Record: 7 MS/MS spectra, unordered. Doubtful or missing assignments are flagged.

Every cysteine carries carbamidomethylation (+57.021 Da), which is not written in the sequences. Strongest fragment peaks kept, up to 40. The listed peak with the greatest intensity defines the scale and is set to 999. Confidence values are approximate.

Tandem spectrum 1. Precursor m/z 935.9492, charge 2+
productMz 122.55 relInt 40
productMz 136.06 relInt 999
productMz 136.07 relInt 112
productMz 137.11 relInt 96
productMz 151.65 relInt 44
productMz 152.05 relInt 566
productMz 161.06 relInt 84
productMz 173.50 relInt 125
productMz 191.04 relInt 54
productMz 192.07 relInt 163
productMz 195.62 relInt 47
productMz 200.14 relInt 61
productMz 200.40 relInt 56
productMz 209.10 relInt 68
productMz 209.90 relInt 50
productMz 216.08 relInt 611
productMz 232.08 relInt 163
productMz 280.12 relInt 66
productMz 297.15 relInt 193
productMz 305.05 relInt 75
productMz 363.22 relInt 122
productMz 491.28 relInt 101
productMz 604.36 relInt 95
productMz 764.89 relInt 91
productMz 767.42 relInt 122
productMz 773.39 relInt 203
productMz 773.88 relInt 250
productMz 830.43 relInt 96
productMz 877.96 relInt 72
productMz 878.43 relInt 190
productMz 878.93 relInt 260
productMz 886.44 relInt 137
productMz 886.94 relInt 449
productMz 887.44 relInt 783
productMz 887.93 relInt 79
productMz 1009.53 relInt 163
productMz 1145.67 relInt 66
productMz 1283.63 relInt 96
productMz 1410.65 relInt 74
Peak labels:
- 363.22: y3
- 491.28: y4
- 604.36: y5
- 767.42: y6
- 878.93: y14++
- 137.11: y1-H2O
- 773.39: y13-H3PO4++
- 297.15: b3-H3PO4
- 200.14: a2
- 886.94: prec-H3PO4++
- 136.07: Y immonium
- 773.88: y13-H3PO4++ M+1
- 887.44: prec-H3PO4++ M+1
Peptide call: NLS(ph)DSEK(+8)ELYIQHAK(+8)
Match confidence: moderate, 65%
Alternative assignments: NLSDS(ph)EK(+8)ELYIQHAK(+8) (very low, 35%)

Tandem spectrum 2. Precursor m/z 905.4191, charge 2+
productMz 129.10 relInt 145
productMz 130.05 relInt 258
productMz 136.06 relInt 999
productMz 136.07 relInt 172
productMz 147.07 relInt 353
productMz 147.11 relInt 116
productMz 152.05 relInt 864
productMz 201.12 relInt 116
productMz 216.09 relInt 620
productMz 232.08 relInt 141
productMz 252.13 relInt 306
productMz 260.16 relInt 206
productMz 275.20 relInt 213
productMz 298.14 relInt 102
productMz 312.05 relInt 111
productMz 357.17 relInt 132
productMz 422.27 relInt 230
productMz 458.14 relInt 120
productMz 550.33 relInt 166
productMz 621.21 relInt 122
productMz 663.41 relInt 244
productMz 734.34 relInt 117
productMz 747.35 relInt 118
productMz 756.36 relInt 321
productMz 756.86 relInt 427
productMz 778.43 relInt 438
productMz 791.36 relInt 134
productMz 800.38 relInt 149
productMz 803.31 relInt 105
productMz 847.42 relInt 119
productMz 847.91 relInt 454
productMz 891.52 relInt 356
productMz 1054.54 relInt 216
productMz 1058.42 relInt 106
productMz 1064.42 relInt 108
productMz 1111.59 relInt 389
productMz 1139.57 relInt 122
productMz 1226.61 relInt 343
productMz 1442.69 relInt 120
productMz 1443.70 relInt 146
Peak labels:
- 147.11: y1
- 275.20: y2
- 422.27: y3
- 550.33: y4
- 663.41: y5
- 778.43: y6
- 891.52: y7
- 1111.59: y9
- 1226.61: y10
- 1442.69: y12
- 201.12: b2
- 129.10: y1-H2O
- 756.36: y13-H3PO4++
- 357.17: internal DLQ
- 136.07: Y immonium
- 756.86: y13-H3PO4++ M+1
- 1443.70: y12 M+1
Peptide call: LSS(ph)TDDGYIDLQFKK
Match confidence: high, 90%
Alternative assignments: LSST(ph)DDGYIDLQFKK (very low, 5%)
Chemical formula: C77H121N18O30P; Explained intensity: 41%; Order not fixed by the main ion series: L1-S2, T4-D5, G7-Y8

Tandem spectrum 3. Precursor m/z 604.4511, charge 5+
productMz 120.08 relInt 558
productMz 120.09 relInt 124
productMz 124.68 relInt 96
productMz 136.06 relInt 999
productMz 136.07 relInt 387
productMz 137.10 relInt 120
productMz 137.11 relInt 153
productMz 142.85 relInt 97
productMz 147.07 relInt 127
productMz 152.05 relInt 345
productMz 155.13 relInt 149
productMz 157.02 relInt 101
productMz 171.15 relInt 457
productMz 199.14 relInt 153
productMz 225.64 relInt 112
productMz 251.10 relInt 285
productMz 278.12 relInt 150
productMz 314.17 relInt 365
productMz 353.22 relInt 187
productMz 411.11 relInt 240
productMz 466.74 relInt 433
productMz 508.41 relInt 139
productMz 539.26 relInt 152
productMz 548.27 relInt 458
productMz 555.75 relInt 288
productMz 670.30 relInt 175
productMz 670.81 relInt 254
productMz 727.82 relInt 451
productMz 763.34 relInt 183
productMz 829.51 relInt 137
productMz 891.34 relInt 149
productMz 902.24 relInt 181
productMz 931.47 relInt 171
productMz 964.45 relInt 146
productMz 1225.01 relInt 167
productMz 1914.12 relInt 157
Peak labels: no ion series assigned
Peptide call: unknown

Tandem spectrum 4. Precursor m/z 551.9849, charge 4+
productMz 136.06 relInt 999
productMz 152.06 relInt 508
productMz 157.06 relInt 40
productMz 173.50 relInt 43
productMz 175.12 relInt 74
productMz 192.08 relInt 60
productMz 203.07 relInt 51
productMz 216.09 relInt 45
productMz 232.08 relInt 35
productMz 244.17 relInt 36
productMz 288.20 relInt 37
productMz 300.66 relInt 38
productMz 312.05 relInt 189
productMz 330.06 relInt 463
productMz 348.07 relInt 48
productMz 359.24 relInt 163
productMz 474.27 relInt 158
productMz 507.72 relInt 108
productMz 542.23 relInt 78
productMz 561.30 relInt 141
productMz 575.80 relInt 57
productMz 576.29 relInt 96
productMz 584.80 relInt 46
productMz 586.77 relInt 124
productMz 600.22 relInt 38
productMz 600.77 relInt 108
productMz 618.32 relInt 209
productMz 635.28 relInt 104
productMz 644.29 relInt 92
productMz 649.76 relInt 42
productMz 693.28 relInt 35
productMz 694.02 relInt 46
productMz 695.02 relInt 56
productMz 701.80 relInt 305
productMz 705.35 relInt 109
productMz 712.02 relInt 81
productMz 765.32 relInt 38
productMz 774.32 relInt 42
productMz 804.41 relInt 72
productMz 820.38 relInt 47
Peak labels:
- 175.12: y1
- 288.20: y2
- 359.24: y3
- 474.27: y4
- 561.30: y5
- 618.32: y6
- 705.35: y7
- 820.38: y8
- 600.22: b11++
- 649.76: b12++
- 300.66: y6-H2O++
- 542.23: b5-H3PO4
- 507.72: b10-H3PO4++
- 600.77: b12-H3PO4++
- 644.29: b13-H3PO4++
- 701.80: b14-H3PO4++
Peptide call: NS(ph)SRDSGRGDSVSDSGSDALR
Match confidence: low, 45%
Alternative assignments: NSS(ph)RDSGRGDSVSDSGSDALR (very low, 35%); NSSRDS(ph)GRGDSVSDSGSDALR (very low, 15%)

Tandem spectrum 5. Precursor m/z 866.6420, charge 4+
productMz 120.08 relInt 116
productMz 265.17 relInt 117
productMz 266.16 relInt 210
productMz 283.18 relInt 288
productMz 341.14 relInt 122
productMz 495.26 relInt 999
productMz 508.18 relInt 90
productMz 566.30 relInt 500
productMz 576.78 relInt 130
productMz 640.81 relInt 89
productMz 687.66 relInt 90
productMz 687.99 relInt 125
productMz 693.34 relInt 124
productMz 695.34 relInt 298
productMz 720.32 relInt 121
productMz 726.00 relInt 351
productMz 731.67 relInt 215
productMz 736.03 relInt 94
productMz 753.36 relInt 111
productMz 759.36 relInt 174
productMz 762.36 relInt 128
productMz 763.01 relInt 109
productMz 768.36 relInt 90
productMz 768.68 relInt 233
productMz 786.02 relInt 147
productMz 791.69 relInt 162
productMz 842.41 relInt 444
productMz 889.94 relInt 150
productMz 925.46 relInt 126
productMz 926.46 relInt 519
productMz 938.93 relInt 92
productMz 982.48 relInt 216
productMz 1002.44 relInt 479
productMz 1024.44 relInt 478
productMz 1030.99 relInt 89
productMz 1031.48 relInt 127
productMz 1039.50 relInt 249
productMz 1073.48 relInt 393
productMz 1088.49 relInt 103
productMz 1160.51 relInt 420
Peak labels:
- 283.18: y2
- 495.26: y4
- 566.30: y5
- 695.34: y6
- 842.41: y7
- 1002.44: y8
- 1073.48: y9
- 1160.51: y10
- 1024.44: b8
- 762.36: b12++
- 938.93: b15++
- 687.99: b17+++
- 1088.49: b18++
- 726.00: b18+++
- 768.68: b19+++
- 265.17: y2-H2O
- 266.16: y2-NH3
- 926.46: b8-H3PO4
- 753.36: b12-H2O++
- 889.94: b15-H3PO4++
- 925.46: b16-H3PO4++
- 982.48: b17-H3PO4++
- 1039.50: b18-H3PO4++
- 341.14: internal PDQ
- 508.18: internal ACFE
- 120.08: F immonium
Peptide call: FLS(ph)R(+10)SVEDVR(+10)PHHTDANNQSACFEAPDQK(+8)
Match confidence: low, 55%
Alternative assignments: FLSR(+10)S(ph)VEDVR(+10)PHHTDANNQSACFEAPDQK(+8) (low, 45%)

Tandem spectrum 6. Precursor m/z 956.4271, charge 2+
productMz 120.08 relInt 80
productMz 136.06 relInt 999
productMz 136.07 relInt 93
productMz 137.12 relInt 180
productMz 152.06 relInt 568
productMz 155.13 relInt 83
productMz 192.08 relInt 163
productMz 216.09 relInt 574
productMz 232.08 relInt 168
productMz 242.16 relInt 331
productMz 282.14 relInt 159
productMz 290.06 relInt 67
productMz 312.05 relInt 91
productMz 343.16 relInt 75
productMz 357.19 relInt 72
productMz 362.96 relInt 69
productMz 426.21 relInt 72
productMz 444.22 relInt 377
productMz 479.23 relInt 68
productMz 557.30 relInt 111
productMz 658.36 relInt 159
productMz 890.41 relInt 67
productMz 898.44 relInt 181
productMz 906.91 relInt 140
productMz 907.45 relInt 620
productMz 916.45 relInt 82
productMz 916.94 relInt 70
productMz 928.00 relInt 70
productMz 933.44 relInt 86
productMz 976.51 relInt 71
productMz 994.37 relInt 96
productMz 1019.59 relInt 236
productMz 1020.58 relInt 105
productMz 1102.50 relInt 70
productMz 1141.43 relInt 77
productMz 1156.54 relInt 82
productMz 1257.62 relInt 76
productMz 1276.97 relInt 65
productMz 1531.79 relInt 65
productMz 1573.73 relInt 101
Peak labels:
- 155.13: y1
- 242.16: y2
- 357.19: y3
- 444.22: y4
- 557.30: y5
- 658.36: y6
- 282.14: b2
- 1141.43: b9
- 137.12: y1-H2O
- 426.21: y4-H2O
- 1156.54: b10-H3PO4
- 907.45: prec-H3PO4++
- 120.08: F immonium
Peptide call: R(+10)DS(ph)QSSNEFLTISDSK(+8)
Match confidence: low, 45%
Alternative assignments: R(+10)DSQS(ph)SNEFLTISDSK(+8) (very low, 30%); R(+10)DSQSS(ph)NEFLTISDSK(+8) (very low, 25%)

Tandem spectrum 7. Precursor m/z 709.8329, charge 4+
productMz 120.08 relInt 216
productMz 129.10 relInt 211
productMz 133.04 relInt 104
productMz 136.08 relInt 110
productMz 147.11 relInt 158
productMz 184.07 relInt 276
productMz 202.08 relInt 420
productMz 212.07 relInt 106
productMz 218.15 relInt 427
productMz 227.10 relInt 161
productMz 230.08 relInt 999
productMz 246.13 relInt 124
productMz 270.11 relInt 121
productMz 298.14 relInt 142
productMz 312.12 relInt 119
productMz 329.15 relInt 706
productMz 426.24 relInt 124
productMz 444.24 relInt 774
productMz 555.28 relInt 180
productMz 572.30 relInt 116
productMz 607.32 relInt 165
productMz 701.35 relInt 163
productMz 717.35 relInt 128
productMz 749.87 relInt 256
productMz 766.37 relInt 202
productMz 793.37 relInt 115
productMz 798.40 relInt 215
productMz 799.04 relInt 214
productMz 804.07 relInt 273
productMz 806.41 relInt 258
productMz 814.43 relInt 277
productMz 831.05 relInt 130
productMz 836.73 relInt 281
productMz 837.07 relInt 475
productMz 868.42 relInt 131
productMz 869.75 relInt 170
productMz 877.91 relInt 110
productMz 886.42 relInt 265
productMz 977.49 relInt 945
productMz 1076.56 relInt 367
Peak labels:
- 147.11: y1
- 218.15: y2
- 444.24: y4
- 572.30: y5
- 701.35: y6
- 814.43: y7
- 977.49: y8
- 1076.56: y9
- 607.32: y10++
- 749.87: y13++
- 806.41: y14++
- 886.42: y15++
- 799.04: y20+++
- 836.73: y21+++
- 869.75: y22+++
- 230.08: b2
- 329.15: b3
- 129.10: y1-H2O
- 426.24: y4-H2O
- 555.28: y5-NH3
- 877.91: y15-NH3++
- 212.07: b2-H2O
- 312.12: b3-NH3
- 868.42: b8-H3PO4
- 202.08: a2
- 227.10: internal PE
- 298.14: internal PEA
- 133.04: C(cam) immonium
- 136.08: Y immonium
- 837.07: y21+++ M+1
Peptide call: NDVLSRS(ph)NVCINGNHVYLEQPEAK
Match confidence: low, 55%
Alternative assignments: NDVLS(ph)RSNVCINGNHVYLEQPEAK (low, 45%)

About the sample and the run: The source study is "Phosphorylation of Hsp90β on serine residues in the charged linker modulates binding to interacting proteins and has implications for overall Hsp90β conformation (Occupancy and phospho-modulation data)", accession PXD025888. Organism of origin: Homo sapiens. Tandem mass spectra were obtained on Orbitrap Fusion.